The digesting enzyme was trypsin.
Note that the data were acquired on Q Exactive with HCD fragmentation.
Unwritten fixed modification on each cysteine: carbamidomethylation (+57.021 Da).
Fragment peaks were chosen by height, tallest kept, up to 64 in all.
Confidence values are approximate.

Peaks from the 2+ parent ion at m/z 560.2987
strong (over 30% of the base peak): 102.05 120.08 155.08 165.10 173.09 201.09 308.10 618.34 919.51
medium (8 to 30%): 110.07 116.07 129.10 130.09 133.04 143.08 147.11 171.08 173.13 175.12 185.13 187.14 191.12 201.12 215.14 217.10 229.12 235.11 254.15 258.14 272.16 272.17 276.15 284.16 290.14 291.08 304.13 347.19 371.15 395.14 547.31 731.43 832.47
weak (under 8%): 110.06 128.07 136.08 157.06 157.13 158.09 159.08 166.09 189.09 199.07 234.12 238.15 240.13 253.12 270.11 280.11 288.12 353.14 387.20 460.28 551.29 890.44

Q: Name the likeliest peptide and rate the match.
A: AESTLASLAEK
Estimated confidence: 99%

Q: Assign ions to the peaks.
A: 102.05 Imm-E; 129.10 y1-H2O; 130.09 y1-NH3; 147.11 y1; 173.09 a2; 201.09 b2; 254.15 internal-LAS-H2O; 258.14 y2-H2O; 270.11 b3-H2O; 272.16 internal-LAS; 276.15 y2; 288.12 b3; 347.19 y3; 371.15 b4-H2O; 460.28 y4; 547.31 y5; 551.29 p-H2O++; 618.34 y6; 731.43 y7; 832.47 y8; 919.51 y9

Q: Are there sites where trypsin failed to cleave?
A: Missed cleavages: none.

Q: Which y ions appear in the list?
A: y1, y2, y3, y4, y5, y6, y7, y8 and y9.

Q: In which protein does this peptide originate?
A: Hypoxia up-regulated protein 1 (Bm5992, A0A0H5SB56), residues 625 to 635.